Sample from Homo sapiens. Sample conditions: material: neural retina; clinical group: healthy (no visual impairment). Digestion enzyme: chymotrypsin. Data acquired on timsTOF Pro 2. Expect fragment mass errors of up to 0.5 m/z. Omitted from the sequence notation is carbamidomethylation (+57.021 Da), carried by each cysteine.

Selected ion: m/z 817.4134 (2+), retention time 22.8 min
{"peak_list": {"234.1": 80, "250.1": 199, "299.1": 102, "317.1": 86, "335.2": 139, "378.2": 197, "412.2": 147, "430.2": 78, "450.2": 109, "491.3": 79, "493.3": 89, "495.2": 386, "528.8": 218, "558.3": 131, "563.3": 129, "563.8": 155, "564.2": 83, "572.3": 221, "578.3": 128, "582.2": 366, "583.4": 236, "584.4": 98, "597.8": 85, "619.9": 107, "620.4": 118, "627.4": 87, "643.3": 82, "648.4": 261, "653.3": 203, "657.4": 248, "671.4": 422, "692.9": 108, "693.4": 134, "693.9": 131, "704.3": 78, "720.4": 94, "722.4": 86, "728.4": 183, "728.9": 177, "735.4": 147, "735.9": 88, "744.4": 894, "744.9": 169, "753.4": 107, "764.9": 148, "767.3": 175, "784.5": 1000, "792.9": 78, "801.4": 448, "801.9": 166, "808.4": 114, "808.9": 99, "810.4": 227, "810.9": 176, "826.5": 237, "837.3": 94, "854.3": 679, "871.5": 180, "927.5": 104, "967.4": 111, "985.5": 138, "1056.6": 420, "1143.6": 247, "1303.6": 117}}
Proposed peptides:
- KVNQIGSVTESIQAC 50%
- KVNQIGSVTESLQAC 50%
Precursor neutral mass: 1632.812 Da
Assigned peaks (best match): 250.1 y2, 378.2 y3, 491.3 y4, 578.3 y5, 583.4 b5, 584.4 b5+i, 808.4 y7, 826.5 b8, 927.5 b9, 1056.6 b10, 1143.6 b11